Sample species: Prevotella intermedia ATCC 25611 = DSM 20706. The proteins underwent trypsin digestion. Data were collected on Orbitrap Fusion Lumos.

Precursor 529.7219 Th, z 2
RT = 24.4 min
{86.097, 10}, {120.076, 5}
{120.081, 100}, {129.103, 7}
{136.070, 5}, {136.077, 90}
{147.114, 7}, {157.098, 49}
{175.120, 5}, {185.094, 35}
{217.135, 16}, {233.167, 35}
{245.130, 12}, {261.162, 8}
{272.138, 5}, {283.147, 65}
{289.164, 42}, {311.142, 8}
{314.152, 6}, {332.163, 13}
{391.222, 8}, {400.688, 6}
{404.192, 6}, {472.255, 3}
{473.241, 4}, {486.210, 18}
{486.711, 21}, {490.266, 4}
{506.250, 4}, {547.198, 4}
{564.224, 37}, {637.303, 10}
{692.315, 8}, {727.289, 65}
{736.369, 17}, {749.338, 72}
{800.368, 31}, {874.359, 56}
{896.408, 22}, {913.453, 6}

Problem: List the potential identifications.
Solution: SPFYC[Carbamidomethyl]DNR 0.99

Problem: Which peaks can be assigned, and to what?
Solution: 120.081 = F immonium | 136.077 = Y immonium | 157.098 = a2 | 175.120 = y1 | 185.094 = b2 | 217.135 = internal-PF-28 | 245.130 = internal-PF | 272.138 = y2-17 | 283.147 = internal-FY-28 | 289.164 = y2 | 311.142 = internal-FY | 314.152 = b3-18 | 332.163 = b3 | 404.192 = y3 | 486.210 = y7(2+) | 486.711 = y7(2+) 13C | 547.198 = y4-17 | 564.224 = y4 | 727.289 = y5 | 874.359 = y6

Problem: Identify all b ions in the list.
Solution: b2 and b3.

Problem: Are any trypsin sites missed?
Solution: No site was missed.

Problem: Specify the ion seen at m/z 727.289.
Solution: The signal at m/z 727.289 is annotated y5: the last 5 residues (YCDNR), charge 1+.

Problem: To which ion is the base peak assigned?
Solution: The peak at m/z 120.081 is the ion F immonium, which here means the immonium ion of phenylalanine.